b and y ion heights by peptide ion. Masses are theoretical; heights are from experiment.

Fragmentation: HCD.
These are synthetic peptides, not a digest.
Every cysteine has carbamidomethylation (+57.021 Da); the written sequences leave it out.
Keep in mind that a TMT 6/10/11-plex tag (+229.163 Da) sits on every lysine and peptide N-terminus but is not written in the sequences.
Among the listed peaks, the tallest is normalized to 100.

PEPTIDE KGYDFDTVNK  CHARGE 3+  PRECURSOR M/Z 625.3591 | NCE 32
294.22 = 3 = b1 2+
322.73 = 2 = b2 2+
376.28 = 11 = y1
404.26 = 6 = b3 2+
461.77 = 100 = b4 2+
490.32 = 32 = y2
535.31 = 8 = b5 2+
587.43 = 2 = b1
589.39 = 12 = y3
592.82 = 94 = b6 2+
643.35 = 22 = b7 2+
644.32 = 1 = y9 2+
690.43 = 28 = y4
692.88 = 11 = b8 2+
749.90 = 6 = b9 2+
805.46 = 7 = y5
922.54 = 3 = b4
952.53 = 17 = y6
1067.56 = 2 = y7
1184.64 = 3 = b6
1285.68 = 1 = b7
1287.64 = 2 = y9

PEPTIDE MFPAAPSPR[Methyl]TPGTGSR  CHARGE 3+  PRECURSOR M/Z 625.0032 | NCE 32
175.12 = 37 = y1
287.65 = 7 = y6 2+
319.17 = 4 = y3
338.17 = 4 = y7 2+
361.21 = 57 = b1
471.76 = 13 = y9 2+
508.28 = 71 = b2
563.80 = 10 = y11 2+
574.29 = 50 = y6
599.32 = 7 = y12 2+
599.83 = 13 = b9 2+
605.33 = 12 = b3
634.84 = 8 = y13 2+
650.36 = 8 = b10 2+
675.34 = 30 = y7
676.37 = 46 = b4
683.37 = 100 = y14 2+
727.39 = 9 = b12 2+
747.41 = 82 = b5
756.90 = 61 = y15 2+
777.92 = 8 = b13 2+
806.43 = 12 = b14 2+
849.95 = 30 = b15 2+
931.49 = 14 = b7

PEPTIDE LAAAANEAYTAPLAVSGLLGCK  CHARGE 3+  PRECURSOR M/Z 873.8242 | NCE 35
343.25 = 25 = b1
376.28 = 45 = y1
414.29 = 7 = b2
485.33 = 10 = b3
536.31 = 23 = y2
556.37 = 28 = b4
593.33 = 100 = y3
627.40 = 32 = b5
672.40 = 5 = y11 2+
706.41 = 39 = y4
741.45 = 26 = b6
819.50 = 16 = y5
870.49 = 40 = b7
876.52 = 35 = y6
941.53 = 63 = b8
963.55 = 50 = y7
1062.62 = 26 = y8
1104.59 = 26 = b9
1133.66 = 16 = y9
1205.64 = 27 = b10
1246.74 = 7 = y10
1276.67 = 39 = b11
1343.79 = 46 = y11
1486.81 = 4 = b13

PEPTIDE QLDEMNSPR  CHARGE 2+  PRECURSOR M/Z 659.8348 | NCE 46
175.12 = 39 = y1
272.17 = 45 = y2
358.23 = 71 = b1
359.20 = 12 = y3
471.31 = 22 = b2
473.25 = 7 = y4
586.34 = 100 = b3
604.29 = 24 = y5
715.38 = 78 = b4
733.33 = 45 = y6
846.42 = 16 = b5
848.36 = 7 = y7
960.47 = 10 = b6
961.44 = 8 = y8

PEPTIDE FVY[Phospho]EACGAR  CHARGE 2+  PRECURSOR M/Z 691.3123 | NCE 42
175.12 = 100 = y1
246.16 = 14 = y2
303.18 = 26 = y3
377.24 = 74 = b1
463.21 = 19 = y4
476.31 = 63 = b2
534.25 = 46 = y5
663.29 = 12 = y6
719.34 = 31 = b3
848.38 = 48 = b4
906.32 = 12 = y7
919.42 = 18 = b5
1005.39 = 14 = y8
1079.45 = 4 = b6
1136.47 = 6 = b7

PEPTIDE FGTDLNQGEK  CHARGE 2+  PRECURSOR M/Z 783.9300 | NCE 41
376.28 = 34 = y1
377.24 = 25 = b1
434.26 = 18 = b2
505.32 = 9 = y2
535.31 = 11 = b3
562.34 = 23 = y3
650.33 = 100 = b4
690.40 = 11 = y4
763.42 = 9 = b5
804.44 = 10 = y5
877.46 = 18 = b6
917.53 = 9 = y6
1005.52 = 6 = b7
1032.55 = 3 = y7
1062.54 = 2 = b8
1190.62 = 4 = y9
1191.58 = 5 = b9

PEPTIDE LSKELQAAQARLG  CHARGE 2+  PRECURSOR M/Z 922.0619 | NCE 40
343.25 = 76 = b1
430.29 = 40 = b2
544.32 = 23 = y5
579.37 = 100 = b6 2+
614.89 = 60 = b7 2+
650.41 = 67 = b8 2+
686.39 = 40 = y7
714.43 = 60 = b9 2+
749.95 = 40 = b10 2+
787.54 = 25 = b3
814.45 = 23 = y8
828.00 = 29 = b11 2+
916.59 = 39 = b4
927.54 = 66 = y9
1029.67 = 29 = b5
1157.73 = 37 = b6
1500.87 = 35 = y12

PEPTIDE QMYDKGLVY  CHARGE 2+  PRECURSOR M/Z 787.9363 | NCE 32
182.08 = 1 = y1
281.15 = 1 = y2
358.23 = 23 = b1
489.27 = 15 = b2
562.81 = 14 = b5 2+
591.32 = 25 = b6 2+
647.87 = 100 = b7 2+
652.33 = 9 = b3
697.40 = 98 = b8 2+
767.36 = 54 = b4
808.51 = 41 = y5
923.54 = 9 = y6
1086.60 = 13 = y7
1181.64 = 1 = b6
1217.64 = 19 = y8

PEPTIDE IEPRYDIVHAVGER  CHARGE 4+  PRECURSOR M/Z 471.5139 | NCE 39
175.12 = 16 = y1
304.16 = 1 = y2
334.68 = 11 = y6 2+
343.25 = 14 = b1
361.18 = 17 = y3
363.23 = 4 = b4 2+
451.59 = 2 = b9 3+
460.25 = 26 = y4
471.25 = 6 = y12 3+
472.30 = 29 = b2
502.27 = 100 = b6 2+
514.27 = 2 = y13 3+
531.29 = 42 = y5
558.82 = 32 = b7 2+
608.35 = 32 = b8 2+
668.35 = 8 = y6
676.88 = 2 = b9 2+
1003.54 = 2 = b6
1116.63 = 1 = b7

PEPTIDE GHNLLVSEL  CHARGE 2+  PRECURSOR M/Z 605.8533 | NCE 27
132.10 = 1 = y1
261.14 = 5 = y2
326.19 = 68 = b4 2+
348.18 = 14 = y3
382.73 = 100 = b5 2+
424.25 = 3 = b2
432.27 = 56 = b6 2+
447.24 = 6 = y4
475.78 = 23 = b7 2+
538.29 = 4 = b3
540.31 = 24 = b8 2+
560.33 = 3 = y5
651.38 = 16 = b4
764.46 = 27 = b5
863.53 = 28 = b6
950.56 = 5 = b7
1079.60 = 1 = b8

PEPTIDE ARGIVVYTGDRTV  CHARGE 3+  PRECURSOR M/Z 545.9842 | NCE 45
118.09 = 17 = y1
219.13 = 32 = y2
229.16 = 68 = b2 2+
257.67 = 80 = b3 2+
301.21 = 27 = b1
314.21 = 51 = b4 2+
363.74 = 100 = b5 2+
375.24 = 99 = y3
413.28 = 92 = b6 2+
457.31 = 9 = b2
490.26 = 7 = y4
494.81 = 48 = b7 2+
514.33 = 13 = b3
545.33 = 15 = b8 2+
547.28 = 44 = y5
573.85 = 11 = b9 2+
627.41 = 25 = b4
631.36 = 47 = b10 2+
648.33 = 61 = y6
726.48 = 36 = b5
811.39 = 72 = y7
825.55 = 24 = b6
910.46 = 32 = y8
988.61 = 5 = b7
1009.53 = 8 = y9
1122.62 = 4 = y10
1179.64 = 5 = y11
1261.71 = 3 = b10